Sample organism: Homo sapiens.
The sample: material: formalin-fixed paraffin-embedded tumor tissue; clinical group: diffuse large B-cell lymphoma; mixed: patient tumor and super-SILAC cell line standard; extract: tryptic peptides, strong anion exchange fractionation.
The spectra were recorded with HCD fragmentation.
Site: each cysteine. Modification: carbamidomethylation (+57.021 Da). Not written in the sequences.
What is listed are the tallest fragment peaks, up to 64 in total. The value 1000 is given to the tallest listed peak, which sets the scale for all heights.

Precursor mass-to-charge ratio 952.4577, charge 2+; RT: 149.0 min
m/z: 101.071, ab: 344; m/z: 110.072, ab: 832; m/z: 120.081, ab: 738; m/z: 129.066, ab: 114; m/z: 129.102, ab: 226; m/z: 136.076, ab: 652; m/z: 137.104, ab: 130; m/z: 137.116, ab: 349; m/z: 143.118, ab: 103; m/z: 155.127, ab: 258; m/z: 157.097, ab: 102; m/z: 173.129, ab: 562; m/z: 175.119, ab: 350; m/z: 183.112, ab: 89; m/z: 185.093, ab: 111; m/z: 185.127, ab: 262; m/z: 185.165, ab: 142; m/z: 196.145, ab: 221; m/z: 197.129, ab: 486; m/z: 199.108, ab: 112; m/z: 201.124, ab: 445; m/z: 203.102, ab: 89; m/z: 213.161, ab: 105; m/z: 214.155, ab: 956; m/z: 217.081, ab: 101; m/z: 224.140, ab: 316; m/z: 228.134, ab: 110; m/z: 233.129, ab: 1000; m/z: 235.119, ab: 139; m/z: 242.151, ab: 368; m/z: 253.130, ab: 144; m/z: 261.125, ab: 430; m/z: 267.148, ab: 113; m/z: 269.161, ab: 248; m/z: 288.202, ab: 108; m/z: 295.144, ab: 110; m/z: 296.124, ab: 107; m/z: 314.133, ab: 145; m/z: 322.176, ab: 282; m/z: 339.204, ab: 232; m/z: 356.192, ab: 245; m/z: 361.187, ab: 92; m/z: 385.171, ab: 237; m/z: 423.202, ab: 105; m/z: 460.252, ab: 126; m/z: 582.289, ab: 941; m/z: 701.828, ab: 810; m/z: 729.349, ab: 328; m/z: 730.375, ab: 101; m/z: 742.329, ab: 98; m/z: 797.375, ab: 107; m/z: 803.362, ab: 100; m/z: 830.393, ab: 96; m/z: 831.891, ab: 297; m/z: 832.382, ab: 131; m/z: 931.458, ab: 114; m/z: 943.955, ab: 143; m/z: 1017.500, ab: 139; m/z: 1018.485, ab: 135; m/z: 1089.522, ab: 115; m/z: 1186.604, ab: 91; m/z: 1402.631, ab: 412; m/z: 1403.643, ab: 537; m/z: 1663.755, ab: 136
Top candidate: QLPYPSEASTTFPESHL - 99%
PTMs: none
Molecular formula: C86H126N20O29
Theoretical neutral mass: 1902.9000 Da
Identified fragments:
- 269.161: y2
- 356.192: y3
- 582.289: y5
- 729.349: y6
- 830.393: y7
- 931.458: y8
- 1018.485: y9
- 1089.522: y10
- 1402.631: y13
- 701.828: y13++
- 831.891: y15++
- 242.151: b2
- 339.204: b3
- 224.140: b2-H2O
- 322.176: b3-NH3
- 797.375: b7-H2O
- 101.071: a1
- 214.155: a2
- 943.955: prec-NH3++
- 157.097: internal PS-CO
- 185.093: internal PS
- 203.102: internal TT
- 217.081: internal SE
- 233.129: internal PY-CO
- 261.125: internal PY
- 296.124: internal PSE-H2O
- 314.133: internal PSE
- 385.171: internal PSEA
- 110.072: Imm-H
- 120.081: Imm-F
- 136.076: Imm-Y
- 1403.643: y13 isotope